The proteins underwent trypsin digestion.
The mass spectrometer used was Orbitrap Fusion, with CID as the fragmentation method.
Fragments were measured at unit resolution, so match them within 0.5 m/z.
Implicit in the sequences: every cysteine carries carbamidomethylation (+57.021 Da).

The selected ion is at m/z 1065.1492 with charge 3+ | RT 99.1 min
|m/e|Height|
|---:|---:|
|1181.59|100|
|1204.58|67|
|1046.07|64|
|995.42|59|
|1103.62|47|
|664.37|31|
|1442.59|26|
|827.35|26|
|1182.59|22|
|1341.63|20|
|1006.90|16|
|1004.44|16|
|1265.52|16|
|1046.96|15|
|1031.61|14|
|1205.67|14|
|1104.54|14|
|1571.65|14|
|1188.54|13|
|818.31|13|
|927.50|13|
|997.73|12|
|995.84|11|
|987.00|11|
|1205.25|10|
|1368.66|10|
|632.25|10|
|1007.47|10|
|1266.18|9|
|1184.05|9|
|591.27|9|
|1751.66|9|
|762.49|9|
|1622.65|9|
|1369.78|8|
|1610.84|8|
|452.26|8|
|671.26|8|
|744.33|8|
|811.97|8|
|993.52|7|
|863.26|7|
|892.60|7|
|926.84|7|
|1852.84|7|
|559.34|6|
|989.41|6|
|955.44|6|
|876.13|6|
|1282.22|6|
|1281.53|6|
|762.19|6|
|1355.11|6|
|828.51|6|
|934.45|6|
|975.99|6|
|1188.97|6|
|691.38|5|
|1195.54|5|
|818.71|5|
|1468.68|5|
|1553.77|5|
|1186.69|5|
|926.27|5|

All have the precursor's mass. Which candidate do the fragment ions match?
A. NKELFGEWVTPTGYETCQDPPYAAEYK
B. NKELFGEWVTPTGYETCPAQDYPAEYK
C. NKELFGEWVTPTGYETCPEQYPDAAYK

C - NKELFGEWVTPTGYETCPEQYPDAAYK. A count of matched b and y ions gives 24 for A, 23 for B and 29 for C.

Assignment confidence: 0.99
Annotated peaks: y4 452.26, y6 664.37, y7 827.35, y8 955.44, y10 1181.59, y10(2+) 591.27, y11 1341.63, y12 1442.59, y13 1571.65, y17(2+) 995.42, y18(2+) 1046.07, y20(2+) 1188.54, y22(2+) 1281.53, y23(2+) 1355.11, b5 632.25, b7 818.31, b8 1004.44, b9 1103.62, b10 1204.58, b14 1622.65, b14(2+) 811.97, b16 1852.84, b16(2+) 926.84, b17(2+) 1006.90, b20(2+) 1184.05, b21(2+) 1265.52, b10-18 1186.69, y7 iso1 828.51, b9 iso1 1104.54, y10 iso1 1182.59